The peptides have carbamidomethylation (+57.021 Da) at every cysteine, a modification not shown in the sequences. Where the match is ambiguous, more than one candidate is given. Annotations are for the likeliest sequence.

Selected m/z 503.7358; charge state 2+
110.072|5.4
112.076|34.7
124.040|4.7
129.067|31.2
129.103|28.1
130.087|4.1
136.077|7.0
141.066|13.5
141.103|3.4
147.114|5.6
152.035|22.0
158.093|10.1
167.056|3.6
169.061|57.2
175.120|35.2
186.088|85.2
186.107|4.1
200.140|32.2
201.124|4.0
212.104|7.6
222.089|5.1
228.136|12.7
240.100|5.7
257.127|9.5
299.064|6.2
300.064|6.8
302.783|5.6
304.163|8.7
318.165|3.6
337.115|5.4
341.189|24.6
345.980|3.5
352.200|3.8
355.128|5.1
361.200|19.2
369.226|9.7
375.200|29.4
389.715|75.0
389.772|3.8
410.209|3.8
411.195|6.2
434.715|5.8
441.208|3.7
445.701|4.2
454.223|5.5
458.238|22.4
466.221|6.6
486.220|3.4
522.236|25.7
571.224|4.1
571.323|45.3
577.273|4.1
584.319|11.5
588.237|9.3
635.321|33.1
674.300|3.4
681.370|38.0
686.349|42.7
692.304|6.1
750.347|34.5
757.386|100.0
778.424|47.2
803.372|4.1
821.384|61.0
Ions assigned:
175.12	y1 +R
304.16	y2 +E
375.20	y3 +A
522.24	y4 +M[+15.9949]
635.32	y5 +L
318.17	y5²⁺
750.35	y6 +D
821.38	y7 +A
411.20	y7²⁺
186.09	b2 +GQ
257.13	b3 +A
458.24	y4-CH4SO
571.32	y5-CH4SO
686.35	y6-CH4SO
757.39	y7-CH4SO
803.37	y7-H2O
466.22	y8-H2O²⁺
169.06	b2-NH3
240.10	b3-NH3
355.13	b4-NH3
158.09	a2
Rank 1: GQADLM[+15.9949]AER
Match probability: 0.99
Modifications: oxidation on M6; Molecular formula: C39H67N13O16S; Calculated monoisotopic mass: 1005.4549 Da; Cleavages seen: 7 of 8; Measured neutral mass: 1005.457 Da

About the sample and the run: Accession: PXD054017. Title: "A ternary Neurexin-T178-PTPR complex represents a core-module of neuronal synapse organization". Species listed for the study: Mus musculus and Rattus norvegicus. The protease here was trypsin. Fragmentation mode: HCD.